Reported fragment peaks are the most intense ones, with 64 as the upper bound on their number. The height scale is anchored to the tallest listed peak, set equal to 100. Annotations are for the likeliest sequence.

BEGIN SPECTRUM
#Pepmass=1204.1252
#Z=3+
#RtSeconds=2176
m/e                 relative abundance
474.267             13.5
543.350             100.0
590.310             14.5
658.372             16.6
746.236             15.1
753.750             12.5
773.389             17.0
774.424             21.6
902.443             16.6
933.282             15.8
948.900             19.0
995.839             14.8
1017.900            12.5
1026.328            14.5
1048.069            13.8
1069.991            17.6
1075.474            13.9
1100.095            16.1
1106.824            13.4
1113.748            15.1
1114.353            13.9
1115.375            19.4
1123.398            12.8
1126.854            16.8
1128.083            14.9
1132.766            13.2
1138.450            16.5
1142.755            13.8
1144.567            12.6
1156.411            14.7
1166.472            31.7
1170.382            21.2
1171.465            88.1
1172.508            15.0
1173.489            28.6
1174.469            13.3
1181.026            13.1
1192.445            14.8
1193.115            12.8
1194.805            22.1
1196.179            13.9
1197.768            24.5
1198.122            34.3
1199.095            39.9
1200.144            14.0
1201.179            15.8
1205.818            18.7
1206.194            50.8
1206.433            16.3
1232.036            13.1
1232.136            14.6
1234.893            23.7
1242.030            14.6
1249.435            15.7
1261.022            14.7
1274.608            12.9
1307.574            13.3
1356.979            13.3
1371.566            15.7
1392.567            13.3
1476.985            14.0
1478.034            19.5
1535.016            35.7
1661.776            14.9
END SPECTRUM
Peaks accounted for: 543.350 (y5) | 658.372 (y6 +D) | 773.389 (y7 +D) | 902.443 (y8 +E) | 1144.567 (y10 +EL) | 1242.030 (y21++) | 1476.985 (b24++) | 753.750 (b13-H3PO4++) | 1249.435 (b21-H3PO4++) | 1171.465 (precursor-H3PO4+++) | 1198.122 (precursor-H2O+++)
Top hit: VDEEDS[Phospho]DEESHHDEMSEQEEELEDDPTVVK - 40% / VDEEDSDEESHHDEMS[Phospho]EQEEELEDDPTVVK - 10% / VDEEDSDEES[Phospho]HHDEMSEQEEELEDDPTVVK - 5% / something else - 45%
Positional isomers that this scan does not fully resolve.
Precursor neutral mass: 3609.354 Da

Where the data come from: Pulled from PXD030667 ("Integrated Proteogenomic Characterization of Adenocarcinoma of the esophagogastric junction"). Source species: Homo sapiens. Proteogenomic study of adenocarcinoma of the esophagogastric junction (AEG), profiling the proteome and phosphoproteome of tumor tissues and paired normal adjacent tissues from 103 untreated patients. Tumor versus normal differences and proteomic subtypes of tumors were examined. Digestion: trypsin. Recorded on autoflex.